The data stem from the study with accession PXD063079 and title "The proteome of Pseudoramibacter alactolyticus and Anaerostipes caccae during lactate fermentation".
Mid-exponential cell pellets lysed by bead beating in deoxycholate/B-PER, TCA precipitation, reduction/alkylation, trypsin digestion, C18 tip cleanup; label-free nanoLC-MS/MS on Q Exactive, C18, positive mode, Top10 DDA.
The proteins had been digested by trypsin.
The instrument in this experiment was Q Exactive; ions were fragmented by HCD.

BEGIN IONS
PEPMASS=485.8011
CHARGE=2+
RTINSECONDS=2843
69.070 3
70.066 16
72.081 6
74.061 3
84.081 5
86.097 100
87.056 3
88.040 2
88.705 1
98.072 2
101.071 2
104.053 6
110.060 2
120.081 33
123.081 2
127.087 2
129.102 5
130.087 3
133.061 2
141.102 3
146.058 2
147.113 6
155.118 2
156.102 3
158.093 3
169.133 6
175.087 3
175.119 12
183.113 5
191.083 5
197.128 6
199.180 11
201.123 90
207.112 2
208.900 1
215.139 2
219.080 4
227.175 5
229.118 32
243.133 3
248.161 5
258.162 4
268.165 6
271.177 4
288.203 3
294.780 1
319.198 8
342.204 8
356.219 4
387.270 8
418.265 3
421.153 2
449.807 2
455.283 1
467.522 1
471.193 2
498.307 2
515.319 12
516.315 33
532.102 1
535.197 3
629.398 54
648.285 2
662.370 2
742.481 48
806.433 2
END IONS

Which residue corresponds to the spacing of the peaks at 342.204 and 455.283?
Gap of 113.079 observed, consistent with residue mass 113.084 for leucine or isoleucine (L/I).

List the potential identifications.
1. DIILEVLR (99%)

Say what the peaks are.
175.119  y(1)
288.203  y(2)
387.270  y(3)
516.315  y(4)
629.398  y(5)
742.481  y(6)
229.118  b(2)
342.204  b(3)
455.283  b(4)
158.093  y(1)-NH3
271.177  y(2)-NH3
498.307  y(4)-H2O
88.040  a(1)
201.123  a(2)
199.180  internal II-CO
215.139  internal LE-CO
227.175  internal II
243.133  internal LE
356.219  internal ILE
72.081  V immonium
86.097  L/I immonium

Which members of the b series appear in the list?
b2, b3 and b4.